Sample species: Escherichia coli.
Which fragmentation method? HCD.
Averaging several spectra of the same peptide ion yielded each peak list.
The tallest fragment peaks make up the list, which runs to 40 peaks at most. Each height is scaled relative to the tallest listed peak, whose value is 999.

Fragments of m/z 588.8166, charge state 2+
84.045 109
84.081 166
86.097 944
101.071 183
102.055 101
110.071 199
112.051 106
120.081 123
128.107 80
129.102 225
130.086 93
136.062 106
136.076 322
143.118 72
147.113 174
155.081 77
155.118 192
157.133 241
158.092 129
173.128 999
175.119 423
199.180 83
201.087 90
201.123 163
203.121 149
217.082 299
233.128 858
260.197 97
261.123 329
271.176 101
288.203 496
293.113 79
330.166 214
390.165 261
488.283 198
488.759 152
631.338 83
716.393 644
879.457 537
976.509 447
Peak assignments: y1 175.119, y2 288.203, y4 488.283, y6 716.393, y7 879.457, y8 976.509, y8++ 488.759, b2 201.123, y1-NH3 158.092, y2-NH3 271.176, a2 173.128, int AE 201.087, int PY-CO 233.128, int PY 261.123, int YE 293.113, int PYE 390.165, immonium E-H2O 84.045, immonium L/I 86.097, immonium E 102.055, immonium Y 136.076
ID: TVPYEVAEIR
Assignment confidence: secure, 99%
Mods: none | Elemental formula: C53H85N13O17 | Calculated monoisotopic mass: 1175.6186 Da | Matched intensity: 71% | Cleavages seen: 6 of 9 | Protein: Multidrug resistance protein MdtE (mdtE, P37636) | Position in protein: 56-65 | Organism: Escherichia coli